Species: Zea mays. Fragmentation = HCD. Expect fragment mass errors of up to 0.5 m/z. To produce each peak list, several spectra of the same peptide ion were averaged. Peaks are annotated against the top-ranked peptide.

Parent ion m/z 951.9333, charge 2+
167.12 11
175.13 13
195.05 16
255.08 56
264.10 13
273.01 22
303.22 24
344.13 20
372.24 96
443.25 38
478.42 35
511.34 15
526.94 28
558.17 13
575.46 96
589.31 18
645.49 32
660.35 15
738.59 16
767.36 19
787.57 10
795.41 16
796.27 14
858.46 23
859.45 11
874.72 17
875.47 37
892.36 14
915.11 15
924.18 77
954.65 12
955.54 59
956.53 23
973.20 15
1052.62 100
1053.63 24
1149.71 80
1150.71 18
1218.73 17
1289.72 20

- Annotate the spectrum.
  1052.62 -> y11; 575.46 -> y12^2; 1149.71 -> y12; 955.54 -> y10; 478.42 -> y10^2; 645.49 -> y14-98^2; 526.94 -> y11^2; 1053.63 -> y11 13C; 303.22 -> y2; 858.46 -> y9; 956.53 -> y10 13C; 1289.72 -> y14-98; 1150.71 -> y12 13C; 589.31 -> y6; 1218.73 -> y13-98; 738.59 -> y16-98^2; 660.35 -> y7; 859.45 -> y9 13C; 787.57 -> y16^2

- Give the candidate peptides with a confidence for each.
  TEVADAS[+79.9663]PPPPTAGGGDRK, almost certain